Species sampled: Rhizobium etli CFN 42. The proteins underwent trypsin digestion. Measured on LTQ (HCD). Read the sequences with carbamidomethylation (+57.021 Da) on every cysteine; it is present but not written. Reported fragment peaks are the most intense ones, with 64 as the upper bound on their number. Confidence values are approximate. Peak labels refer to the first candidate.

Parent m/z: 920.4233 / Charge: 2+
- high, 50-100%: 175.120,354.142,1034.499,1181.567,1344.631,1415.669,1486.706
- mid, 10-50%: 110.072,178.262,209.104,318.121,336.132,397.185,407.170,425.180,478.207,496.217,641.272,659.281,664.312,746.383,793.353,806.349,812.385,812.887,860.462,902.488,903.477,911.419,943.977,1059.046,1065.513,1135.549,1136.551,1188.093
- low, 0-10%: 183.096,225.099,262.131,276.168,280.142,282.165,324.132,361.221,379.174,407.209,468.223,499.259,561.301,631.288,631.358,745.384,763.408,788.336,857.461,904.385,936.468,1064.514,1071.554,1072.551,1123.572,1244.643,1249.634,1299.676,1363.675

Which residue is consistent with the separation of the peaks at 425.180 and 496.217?
Spacing 71.037 -> alanine (A), residue mass 71.037.

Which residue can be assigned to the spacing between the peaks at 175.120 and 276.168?
Here the gap is 101.048, a match for threonine (T) with its residue mass of 101.048.

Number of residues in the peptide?
15 residues long.

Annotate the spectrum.
175.120 = y1+ | 276.168 = y2+ | 407.209 = y3+ | 664.312 = y5+ | 793.353 = y6+ | 1034.499 = y8+ | 1181.567 = y9+ | 1344.631 = y10+ | 1415.669 = y11+ | 1486.706 = y12+ | 812.385 = y13++ | 354.142 = b3+ | 425.180 = b4+ | 496.217 = b5+ | 659.281 = b6+ | 806.349 = b7+ | 904.385 = y7-NH3+ | 336.132 = b3-H2O+ | 407.170 = b4-H2O+ | 478.207 = b5-H2O+ | 641.272 = b6-H2O+ | 788.336 = b7-H2O+ | 397.185 = a4+ | 468.223 = a5+ | 631.288 = a6+ | 911.419 = p-H2O++ | 209.104 = int. HA | 225.099 = int. SH | 280.142 = int. HAA | 110.072 = Imm-H | 812.887 = y13++ 13C

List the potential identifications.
{"ESHAAYFLQEQEMTR": "99%"}
Another precursor seems to contribute: ISEM[Oxidation]GGLAEQM[Oxidation]VAESVR (2+, m/z 919.94): 361.221 = y3+ | 561.301 = y5+ | 1064.514 = y9+ | 1135.549 = y10+